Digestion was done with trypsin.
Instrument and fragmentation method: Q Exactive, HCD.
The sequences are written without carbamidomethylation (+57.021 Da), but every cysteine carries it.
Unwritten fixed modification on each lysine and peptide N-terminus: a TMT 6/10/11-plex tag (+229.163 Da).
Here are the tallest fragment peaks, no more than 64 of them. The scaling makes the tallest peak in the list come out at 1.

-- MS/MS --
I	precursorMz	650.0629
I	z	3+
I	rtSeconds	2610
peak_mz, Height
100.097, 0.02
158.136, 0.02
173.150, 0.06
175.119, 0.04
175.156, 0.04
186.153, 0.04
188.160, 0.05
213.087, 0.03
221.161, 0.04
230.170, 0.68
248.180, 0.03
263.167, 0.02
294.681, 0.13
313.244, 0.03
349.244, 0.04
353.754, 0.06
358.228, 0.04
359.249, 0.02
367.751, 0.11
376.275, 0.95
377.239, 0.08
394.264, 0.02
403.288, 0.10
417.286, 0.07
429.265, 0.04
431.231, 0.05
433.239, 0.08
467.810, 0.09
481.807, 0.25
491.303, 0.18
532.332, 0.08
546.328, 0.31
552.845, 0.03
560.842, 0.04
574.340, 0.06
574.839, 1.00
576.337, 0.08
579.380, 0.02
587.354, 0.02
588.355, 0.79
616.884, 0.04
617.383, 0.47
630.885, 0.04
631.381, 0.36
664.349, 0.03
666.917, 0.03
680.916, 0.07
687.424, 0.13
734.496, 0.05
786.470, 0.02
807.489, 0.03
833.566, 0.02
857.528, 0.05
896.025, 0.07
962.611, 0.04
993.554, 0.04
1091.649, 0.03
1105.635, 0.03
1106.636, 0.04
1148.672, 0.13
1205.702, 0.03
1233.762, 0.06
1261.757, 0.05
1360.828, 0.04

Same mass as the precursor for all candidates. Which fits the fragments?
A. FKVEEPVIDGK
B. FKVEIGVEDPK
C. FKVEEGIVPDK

C; FKVEEGIVPDK.

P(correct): 99%
Annotated peaks: 574.839 b(6)++, 376.275 y(1)+, 588.355 y(3)+, 230.170 whole tag, 631.381 b(7)++, 546.328 b(5)++, 481.807 b(4)++, 491.303 y(2)+, 687.424 y(4)+, 1148.672 b(6)+, 294.681 y(3)++, 367.751 b(2)++, 377.239 b(1)+, 680.916 b(8)++, 417.286 b(3)++, 1233.762 a(7)+, 1261.757 b(7)+, 857.528 y(6)+, 734.496 b(2)+, 349.244 a(1)+, 429.265 y(6)++, 962.611 b(4)+, 1360.828 b(8)+, 213.087 internal-PD, 1091.649 b(5)+, 833.566 b(3)+, 359.249 y(1)-NH3+, 786.470 y(10)++